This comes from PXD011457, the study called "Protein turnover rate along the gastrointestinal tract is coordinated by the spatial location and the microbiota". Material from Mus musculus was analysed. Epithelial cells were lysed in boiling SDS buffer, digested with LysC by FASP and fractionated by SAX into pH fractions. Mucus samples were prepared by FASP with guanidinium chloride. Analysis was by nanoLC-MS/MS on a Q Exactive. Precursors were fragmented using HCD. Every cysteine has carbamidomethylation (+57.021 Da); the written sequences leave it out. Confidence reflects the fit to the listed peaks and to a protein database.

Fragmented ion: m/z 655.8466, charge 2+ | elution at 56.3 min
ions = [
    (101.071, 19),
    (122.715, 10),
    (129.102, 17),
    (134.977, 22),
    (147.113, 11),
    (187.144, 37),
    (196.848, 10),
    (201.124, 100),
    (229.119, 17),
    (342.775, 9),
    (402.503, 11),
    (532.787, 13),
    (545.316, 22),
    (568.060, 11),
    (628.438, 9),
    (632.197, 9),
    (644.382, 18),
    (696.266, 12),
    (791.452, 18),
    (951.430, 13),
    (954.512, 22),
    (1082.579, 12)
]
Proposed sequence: DIQYFVNQRK (prob. 0.99)
Modified residues: none | Chemical formula: C59H91N17O17 | Intensity explained: 61% | Backbone bonds with an ion: 6 of 9 | Protein match: Proline-serine-threonine phosphatase-interacting protein 2 (Pstpip2, Q99M15) | Protein's organism: Mus musculus | Measured neutral mass: 1309.679 Da | Order taken from the database: D1-I2, N7-R9
Ion assignments:
101.07	imm Q
129.10	y1-H2O
147.11	y1
201.12	a2
229.12	b2
545.32	y4
644.38	y5
791.45	y6
954.51	y7
1082.58	y8